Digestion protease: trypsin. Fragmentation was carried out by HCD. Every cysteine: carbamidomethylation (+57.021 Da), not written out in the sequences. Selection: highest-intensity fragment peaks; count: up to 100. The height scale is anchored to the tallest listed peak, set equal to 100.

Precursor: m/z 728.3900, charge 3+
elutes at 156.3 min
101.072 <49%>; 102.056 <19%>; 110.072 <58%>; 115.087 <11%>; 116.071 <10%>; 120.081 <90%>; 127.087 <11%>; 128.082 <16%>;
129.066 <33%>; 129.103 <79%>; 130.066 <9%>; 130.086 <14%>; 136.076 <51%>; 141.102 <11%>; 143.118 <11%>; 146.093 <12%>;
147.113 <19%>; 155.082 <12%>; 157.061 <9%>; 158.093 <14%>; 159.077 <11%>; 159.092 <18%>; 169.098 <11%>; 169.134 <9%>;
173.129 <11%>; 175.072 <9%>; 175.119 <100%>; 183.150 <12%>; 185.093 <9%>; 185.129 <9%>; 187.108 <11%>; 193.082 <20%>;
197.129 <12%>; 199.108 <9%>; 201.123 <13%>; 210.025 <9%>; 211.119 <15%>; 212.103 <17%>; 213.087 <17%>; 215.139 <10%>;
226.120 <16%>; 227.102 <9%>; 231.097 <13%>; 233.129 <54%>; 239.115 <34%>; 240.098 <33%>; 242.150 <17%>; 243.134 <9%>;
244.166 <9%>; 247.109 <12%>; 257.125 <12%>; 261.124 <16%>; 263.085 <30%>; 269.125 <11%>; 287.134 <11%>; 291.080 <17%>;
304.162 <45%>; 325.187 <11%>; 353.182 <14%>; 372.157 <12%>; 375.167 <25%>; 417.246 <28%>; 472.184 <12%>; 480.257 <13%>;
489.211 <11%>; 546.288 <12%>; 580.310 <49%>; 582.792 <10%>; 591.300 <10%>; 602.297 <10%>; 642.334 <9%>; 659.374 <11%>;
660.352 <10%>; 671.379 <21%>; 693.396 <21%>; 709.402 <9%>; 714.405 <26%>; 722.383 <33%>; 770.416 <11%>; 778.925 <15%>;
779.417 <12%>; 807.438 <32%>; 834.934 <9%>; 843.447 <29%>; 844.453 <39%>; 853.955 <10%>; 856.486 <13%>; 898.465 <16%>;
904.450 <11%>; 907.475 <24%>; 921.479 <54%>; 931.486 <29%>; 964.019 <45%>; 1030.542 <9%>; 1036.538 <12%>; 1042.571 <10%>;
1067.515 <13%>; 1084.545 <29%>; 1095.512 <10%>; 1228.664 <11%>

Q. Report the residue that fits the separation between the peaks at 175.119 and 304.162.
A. It works out to 129.043, which fits glutamate (E) (residue mass 129.043).

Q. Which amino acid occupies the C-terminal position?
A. Arginine (R)

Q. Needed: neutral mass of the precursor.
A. From (m/z − 1.00728) × 3 we get 2182.148 Da.

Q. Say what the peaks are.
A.
175.12  y1 +R
304.16  y2 +E
546.29  y4 +LE
659.37  y5 +L
844.45  y7 +GQ
931.49  y8 +S
714.41  y12++
778.93  y13++ +E
843.45  y14++ +E
907.48  y15++ +Q
964.02  y16++ +L
257.13  b2 +QQ
158.09  y1-NH3
287.13  y2-NH3
834.93  y14-NH3++
898.47  y15-H2O++
239.12  b2-H2O
240.10  b2-NH3
353.18  b3-NH3
480.26  b4-H2O
101.07  a1
722.38  precursor-H2O+++
102.06  immonium E

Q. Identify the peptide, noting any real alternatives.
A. QQLQEELRQVSGQLLEER
Probability: 0.90

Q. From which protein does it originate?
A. Mitotic spindle assembly checkpoint protein MAD1 (MAD1L1, Q9Y6D9), residues 367 to 384.